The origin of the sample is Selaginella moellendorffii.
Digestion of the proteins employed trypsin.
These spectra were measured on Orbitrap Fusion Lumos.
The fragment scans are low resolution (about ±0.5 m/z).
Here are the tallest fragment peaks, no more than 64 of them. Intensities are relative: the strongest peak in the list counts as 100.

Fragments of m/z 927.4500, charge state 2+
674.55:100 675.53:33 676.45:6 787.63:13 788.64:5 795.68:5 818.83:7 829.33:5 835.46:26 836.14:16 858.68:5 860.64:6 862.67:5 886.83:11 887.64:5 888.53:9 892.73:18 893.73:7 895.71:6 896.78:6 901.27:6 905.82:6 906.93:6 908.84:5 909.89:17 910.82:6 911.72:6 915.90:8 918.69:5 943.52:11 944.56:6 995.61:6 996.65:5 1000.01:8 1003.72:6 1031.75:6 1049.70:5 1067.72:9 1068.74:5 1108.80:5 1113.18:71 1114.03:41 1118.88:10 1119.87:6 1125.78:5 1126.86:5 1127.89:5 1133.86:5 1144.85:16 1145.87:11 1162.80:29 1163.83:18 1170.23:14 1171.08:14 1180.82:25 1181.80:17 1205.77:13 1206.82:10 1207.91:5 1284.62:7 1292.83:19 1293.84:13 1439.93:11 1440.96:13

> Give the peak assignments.
mz,ion
674.55,y5
787.63,y6
888.53,y7
1003.72,y8
1205.77,y10
1292.83,y11
1439.93,y12
1067.72,b10
1180.82,b11
1049.70,b10-H2O
1162.80,b11-H2O
918.69,p-H2O²⁺
675.53,y5+i
788.64,y6+i
1068.74,b10+i
1163.83,b11-H2O+i
1181.80,b11+i
1206.82,y10+i
1293.84,y11+i

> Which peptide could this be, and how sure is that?
1. LSTIFSSDDTLPWTDR (very strong, 99%)

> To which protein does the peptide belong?
Mitochondrial fission 1 protein (SELMODRAFT_131532, D8T3Z0), residues 8 to 23; it is shared, with other genes numbering 1.

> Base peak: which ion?
That's y5 at m/z 674.55, in other words the last 5 residues (PWTDR), charge 1+.

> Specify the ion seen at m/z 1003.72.
The peak at m/z 1003.72 is assigned to y8, which represents the last 8 residues (DTLPWTDR), charge 1+.